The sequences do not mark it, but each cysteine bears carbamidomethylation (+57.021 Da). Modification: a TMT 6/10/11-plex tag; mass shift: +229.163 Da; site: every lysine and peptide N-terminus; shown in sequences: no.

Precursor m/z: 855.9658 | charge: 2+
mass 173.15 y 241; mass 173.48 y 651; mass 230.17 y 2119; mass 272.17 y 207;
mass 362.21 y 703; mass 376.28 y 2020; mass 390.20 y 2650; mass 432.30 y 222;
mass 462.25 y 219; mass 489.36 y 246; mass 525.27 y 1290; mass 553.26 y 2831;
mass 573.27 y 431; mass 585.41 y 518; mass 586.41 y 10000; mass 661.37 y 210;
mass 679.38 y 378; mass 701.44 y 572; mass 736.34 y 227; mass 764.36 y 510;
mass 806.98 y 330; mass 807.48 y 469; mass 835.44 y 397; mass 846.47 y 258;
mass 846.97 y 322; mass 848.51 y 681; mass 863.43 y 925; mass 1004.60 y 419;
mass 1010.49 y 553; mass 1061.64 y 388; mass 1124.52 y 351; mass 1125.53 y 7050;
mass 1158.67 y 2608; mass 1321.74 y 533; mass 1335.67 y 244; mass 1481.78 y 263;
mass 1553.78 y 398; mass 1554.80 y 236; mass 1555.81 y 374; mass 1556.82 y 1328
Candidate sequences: {"CYPGGVFDPLK": "99%"}
Precursor mass error: -2.7 ppm | Cleavages seen: 9 of 10 | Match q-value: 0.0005 | Observed mass: 1709.917 Da
Peak assignments: 586.41 (y3) | 1125.53 (b8) | 553.26 (b2) | 390.20 (b1) | 1158.67 (y9) | 230.17 (whole tag) | 376.28 (y1) | 525.27 (a2) | 863.43 (b6) | 362.21 (a1) | 848.51 (y5) | 701.44 (y4) | 1010.49 (b7) | 1321.74 (y10) | 764.36 (b5) | 573.27 (int PGGVFD) | 1004.60 (y7) | 835.44 (a6) | 846.97 (parent-H2O^2) | 489.36 (y2) | 1335.67 (b10) | 661.37 (y10^2)

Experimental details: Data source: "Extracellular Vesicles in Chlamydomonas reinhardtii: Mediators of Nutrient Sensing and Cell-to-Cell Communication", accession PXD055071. The sample was sourced from Chlamydomonas reinhardtii. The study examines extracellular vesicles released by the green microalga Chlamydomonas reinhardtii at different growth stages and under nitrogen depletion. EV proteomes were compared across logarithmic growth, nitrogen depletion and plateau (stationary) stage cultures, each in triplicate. Recorded for this sample: material: extracellular vesicles from culture medium. Cleaved with trypsin. Spectra were acquired by HCD fragmentation; the instrument was Orbitrap Fusion.